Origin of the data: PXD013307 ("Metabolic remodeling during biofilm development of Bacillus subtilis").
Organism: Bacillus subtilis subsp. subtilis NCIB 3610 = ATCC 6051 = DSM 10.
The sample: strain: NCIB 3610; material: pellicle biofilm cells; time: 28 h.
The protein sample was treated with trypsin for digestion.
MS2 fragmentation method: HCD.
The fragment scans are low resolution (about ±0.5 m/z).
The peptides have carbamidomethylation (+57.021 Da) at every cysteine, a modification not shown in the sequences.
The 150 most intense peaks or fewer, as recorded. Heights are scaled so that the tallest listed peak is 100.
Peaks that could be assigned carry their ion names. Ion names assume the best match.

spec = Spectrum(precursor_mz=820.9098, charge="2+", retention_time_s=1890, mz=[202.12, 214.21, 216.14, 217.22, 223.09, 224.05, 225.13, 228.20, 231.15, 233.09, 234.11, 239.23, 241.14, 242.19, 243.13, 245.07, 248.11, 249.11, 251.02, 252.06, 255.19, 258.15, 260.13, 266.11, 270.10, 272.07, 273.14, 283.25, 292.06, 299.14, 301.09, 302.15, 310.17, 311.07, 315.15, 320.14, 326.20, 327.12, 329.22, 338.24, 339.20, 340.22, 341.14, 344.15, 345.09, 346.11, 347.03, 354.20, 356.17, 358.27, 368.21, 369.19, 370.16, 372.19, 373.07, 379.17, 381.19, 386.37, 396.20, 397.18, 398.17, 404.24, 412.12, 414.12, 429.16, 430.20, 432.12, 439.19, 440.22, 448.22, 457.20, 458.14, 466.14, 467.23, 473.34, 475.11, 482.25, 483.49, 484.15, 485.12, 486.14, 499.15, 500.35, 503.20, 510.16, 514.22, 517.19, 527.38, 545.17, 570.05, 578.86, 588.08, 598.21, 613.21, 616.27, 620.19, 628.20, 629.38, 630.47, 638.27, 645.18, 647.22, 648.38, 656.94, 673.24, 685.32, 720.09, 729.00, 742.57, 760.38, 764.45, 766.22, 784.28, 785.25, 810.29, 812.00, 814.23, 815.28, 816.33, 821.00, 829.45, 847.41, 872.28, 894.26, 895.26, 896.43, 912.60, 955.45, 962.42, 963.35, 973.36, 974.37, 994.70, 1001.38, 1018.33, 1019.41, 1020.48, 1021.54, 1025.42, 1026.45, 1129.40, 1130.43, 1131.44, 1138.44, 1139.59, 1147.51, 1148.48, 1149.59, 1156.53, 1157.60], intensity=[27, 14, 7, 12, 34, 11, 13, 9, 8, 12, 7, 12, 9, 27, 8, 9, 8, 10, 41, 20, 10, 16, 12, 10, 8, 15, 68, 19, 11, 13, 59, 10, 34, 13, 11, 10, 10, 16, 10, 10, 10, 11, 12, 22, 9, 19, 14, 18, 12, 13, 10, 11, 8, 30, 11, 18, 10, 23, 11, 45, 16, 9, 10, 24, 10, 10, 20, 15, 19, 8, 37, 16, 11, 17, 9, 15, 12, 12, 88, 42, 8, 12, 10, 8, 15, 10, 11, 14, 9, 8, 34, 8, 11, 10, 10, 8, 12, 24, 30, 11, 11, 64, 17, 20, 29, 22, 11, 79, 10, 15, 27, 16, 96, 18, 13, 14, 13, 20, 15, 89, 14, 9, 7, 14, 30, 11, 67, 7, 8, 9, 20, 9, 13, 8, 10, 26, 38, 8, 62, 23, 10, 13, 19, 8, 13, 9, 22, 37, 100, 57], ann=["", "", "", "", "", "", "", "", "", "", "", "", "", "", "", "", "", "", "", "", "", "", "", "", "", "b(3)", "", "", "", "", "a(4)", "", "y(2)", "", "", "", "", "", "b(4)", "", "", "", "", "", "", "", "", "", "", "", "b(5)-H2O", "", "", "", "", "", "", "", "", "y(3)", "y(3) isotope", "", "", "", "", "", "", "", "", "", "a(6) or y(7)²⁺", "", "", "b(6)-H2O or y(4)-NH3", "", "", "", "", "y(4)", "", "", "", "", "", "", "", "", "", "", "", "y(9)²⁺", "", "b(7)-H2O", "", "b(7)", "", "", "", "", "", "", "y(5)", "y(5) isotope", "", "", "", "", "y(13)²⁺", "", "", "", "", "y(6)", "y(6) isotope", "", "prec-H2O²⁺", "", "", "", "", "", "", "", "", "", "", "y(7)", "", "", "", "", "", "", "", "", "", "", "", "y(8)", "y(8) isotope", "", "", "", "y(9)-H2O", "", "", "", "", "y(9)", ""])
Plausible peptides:
  LASGGVMLQHYSSYK: firm, 99%
Formula: C73H113N19O22S; Precursor error: +1.4 ppm; Share of listed intensity explained: 32%; Cleavages seen: 11 of 14; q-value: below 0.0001; From protein: N-acetyl-S-alkylcysteine monooxygenase (cmoO, O34846); Protein's organism: Bacillus subtilis; Measured neutral mass: 1639.805 Da; Residues whose order the peaks leave open: L1-A2, G5-V6, Y14-K15